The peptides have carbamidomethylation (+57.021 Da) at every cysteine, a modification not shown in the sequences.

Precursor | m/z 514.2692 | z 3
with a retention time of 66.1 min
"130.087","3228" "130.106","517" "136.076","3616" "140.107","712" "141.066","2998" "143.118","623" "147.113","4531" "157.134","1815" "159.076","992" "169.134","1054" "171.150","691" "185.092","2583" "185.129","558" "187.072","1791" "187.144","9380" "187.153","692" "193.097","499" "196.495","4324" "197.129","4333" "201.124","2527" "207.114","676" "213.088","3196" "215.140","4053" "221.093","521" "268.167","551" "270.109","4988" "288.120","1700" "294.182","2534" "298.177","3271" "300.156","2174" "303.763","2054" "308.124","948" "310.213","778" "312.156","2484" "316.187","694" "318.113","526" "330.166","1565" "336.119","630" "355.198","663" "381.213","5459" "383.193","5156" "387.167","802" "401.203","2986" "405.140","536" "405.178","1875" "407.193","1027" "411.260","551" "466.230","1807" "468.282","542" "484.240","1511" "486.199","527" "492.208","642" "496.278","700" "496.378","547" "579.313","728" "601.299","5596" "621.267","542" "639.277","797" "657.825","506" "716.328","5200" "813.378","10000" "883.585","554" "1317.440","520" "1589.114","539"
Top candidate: ADLTITLPDGYSFK [0.99]
Matched intensity: 72%
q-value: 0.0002
Precursor neutral mass: 1539.786 Da
Assigned peaks:
813.38	y7+
187.14	int LT-CO
601.30	y5+
381.21	y3+
716.33	y6+
383.19	b4-H2O+
270.11	int PDG
147.11	y1+
197.13	int LT-H2O
215.14	int LT
136.08	Y immonium
298.18	int TIT-H2O
130.09	y1-NH3+
213.09	int PD
401.20	b4+
185.09	int PD-CO
294.18	y2+
312.16	int DLT-H2O
300.16	b3+
187.07	b2+
330.17	int DLT
407.19	y7++
159.08	a2+
308.12	int GYS
496.28	b5-H2O+
316.19	int TIT
336.12	int DGY
221.09	int GY
193.10	int GY-CO

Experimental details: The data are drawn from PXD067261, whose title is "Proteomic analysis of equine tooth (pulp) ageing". Sample origin: Equus caballus. Label-free proteomics of horse cheek tooth dental pulp to characterise protein changes with ageing and dental disease. Teeth came from mature adult, old healthy and diseased (apical infection) horses, with old healthy teeth as age-matched controls for disease. Cleaved with trypsin. Analysis was carried out on Q Exactive HF.